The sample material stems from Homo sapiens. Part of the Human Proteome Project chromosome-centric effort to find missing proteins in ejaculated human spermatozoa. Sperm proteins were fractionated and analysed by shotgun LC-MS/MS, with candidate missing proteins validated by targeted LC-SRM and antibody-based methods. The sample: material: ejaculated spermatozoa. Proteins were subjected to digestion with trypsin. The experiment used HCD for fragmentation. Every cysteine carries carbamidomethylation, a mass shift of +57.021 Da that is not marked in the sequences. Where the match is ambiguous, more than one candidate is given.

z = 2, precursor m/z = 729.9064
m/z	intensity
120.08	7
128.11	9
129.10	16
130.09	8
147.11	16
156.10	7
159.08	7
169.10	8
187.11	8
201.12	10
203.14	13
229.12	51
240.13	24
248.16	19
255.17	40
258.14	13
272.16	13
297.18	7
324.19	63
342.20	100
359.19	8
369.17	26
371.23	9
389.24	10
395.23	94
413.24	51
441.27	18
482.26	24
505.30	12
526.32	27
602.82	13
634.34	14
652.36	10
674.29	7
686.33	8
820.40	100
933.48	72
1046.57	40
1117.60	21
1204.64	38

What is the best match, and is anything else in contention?
[Acetyl]-LVSALIGEEKETK (confidence 99%)

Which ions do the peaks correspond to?
y1 147.11
y2 248.16
y4 505.30
y5 634.34
y7 820.40
y8 933.48
y9 1046.57
y10 1117.60
y11 1204.64
y11++ 602.82
y12++ 652.36
b1 156.10
b2 255.17
b3 342.20
b4 413.24
b5 526.32
y1-H2O 129.10
y1-NH3 130.09
y3-H2O 359.19
b3-H2O 324.19
b4-H2O 395.23
a1 128.11
internal-SA 159.08
internal-VS-H2O 169.10
internal-VS 187.11
internal-EK-H2O 240.13
internal-EK 258.14
internal-SAL 272.16
internal-VSAL 371.23

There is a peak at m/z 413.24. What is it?
At m/z 413.24: b4, corresponding to the first 4 residues (LVSA), charge 1+.

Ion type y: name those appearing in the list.
y1, y2, y4, y5, y7, y8, y9, y10, y11 and y12.

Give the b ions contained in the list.
b1, b2, b3, b4 and b5.